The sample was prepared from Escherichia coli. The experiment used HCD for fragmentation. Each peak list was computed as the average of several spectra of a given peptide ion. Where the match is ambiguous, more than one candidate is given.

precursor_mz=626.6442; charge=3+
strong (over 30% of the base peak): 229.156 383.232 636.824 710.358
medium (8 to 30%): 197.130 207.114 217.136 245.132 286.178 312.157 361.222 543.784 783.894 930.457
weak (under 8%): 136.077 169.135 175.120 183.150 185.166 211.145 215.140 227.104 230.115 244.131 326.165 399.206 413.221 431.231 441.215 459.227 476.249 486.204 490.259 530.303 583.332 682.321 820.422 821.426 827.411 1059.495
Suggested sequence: Q(-17.03)LSFFWRPEEVDVSR (0.99)
Protein: Ribonucleoside-diphosphate reductase 1 subunit beta (nrdB, P69924)
Position in protein: 44-58
Residues the ladder does not order: Q1-L2, P8-V11, V13-S14
Marked peaks:
175.120 → y1
197.130 → a2
207.114 → b2-H2O
227.104 → int. PE
230.115 → y4-NH3++
312.157 → b3
361.222 → y3
431.231 → a4
441.215 → b4-H2O
459.227 → b4
476.249 → y4
490.259 → int. FWR
543.784 → y9++
636.824 → y10++
710.358 → y11++
783.894 → y12++
827.411 → y13++
930.457 → y8